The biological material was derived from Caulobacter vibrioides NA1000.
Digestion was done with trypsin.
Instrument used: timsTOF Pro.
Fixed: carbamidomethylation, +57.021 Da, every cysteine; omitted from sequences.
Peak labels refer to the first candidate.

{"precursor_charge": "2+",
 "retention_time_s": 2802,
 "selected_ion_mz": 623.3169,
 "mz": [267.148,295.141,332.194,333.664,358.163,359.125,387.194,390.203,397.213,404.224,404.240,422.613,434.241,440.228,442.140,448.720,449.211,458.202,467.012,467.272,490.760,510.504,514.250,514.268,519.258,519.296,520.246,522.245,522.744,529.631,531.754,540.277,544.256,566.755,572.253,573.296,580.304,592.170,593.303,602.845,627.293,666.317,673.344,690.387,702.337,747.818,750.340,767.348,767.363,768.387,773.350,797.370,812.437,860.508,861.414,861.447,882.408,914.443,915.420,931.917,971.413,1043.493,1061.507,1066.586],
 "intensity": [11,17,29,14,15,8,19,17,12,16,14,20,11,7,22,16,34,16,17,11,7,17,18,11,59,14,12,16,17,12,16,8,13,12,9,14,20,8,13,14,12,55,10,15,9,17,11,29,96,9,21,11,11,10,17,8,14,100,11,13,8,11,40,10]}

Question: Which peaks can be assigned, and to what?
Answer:
267.148 → int FF-CO
295.141 → int FF
332.194 → b3
333.664 → y6^2+
387.194 → y4-NH3
404.224 → y4
448.720 → y8-H2O^2+
449.211 → y8-NH3^2+
519.258 → y5
522.245 → y9-H2O^2+
522.744 → y9-NH3^2+
580.304 → b5
666.317 → y6
750.340 → y7-NH3
767.363 → y7
882.408 → b8-NH3
914.443 → y8
1043.493 → y9-H2O
1061.507 → y9

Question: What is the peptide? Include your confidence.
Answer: LAFFTFN(+0.98)GTAR
Confidence: 0.99